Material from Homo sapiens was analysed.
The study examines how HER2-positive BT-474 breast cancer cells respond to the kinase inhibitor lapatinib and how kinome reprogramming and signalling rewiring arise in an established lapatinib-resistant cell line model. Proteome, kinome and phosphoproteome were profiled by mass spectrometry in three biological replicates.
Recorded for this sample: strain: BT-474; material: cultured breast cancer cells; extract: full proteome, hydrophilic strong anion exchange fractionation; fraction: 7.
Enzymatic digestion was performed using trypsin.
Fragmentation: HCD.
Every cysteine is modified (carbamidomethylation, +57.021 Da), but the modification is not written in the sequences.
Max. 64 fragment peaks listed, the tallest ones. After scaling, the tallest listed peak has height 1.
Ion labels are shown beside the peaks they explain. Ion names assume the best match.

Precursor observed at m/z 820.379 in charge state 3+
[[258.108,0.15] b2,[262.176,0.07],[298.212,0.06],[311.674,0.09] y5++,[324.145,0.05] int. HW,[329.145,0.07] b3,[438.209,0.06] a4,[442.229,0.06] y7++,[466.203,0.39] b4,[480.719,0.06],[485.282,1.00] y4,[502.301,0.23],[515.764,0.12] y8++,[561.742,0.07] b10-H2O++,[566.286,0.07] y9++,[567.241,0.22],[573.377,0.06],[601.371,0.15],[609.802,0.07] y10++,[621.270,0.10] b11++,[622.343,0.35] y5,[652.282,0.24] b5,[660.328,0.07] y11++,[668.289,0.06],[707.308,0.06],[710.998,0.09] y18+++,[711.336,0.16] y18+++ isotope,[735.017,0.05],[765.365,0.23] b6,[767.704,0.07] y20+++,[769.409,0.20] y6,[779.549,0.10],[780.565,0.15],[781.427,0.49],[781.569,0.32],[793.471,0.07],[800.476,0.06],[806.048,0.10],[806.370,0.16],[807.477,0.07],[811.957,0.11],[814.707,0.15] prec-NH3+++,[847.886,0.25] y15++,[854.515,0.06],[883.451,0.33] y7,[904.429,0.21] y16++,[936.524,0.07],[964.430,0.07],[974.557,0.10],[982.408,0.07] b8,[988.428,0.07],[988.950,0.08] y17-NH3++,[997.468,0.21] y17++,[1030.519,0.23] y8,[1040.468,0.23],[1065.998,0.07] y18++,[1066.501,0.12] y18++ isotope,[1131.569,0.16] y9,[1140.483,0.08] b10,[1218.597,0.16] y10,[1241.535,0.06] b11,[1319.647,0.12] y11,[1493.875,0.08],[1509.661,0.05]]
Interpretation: [Carbamyl]-DVAHWLGCSATSTFNFHPNVR
P(correct): 0.99
Other candidates: nothing close
Monoisotopic mass: 2458.1237 Da | Matched intensity: 64% | Bond coverage: 15 of 20 | Source protein: U5 small nuclear ribonucleoprotein 200 kDa helicase (SNRNP200, O75643) | Residues: 1499-1519 | Organism: Homo sapiens | Observed mass: 2458.115 Da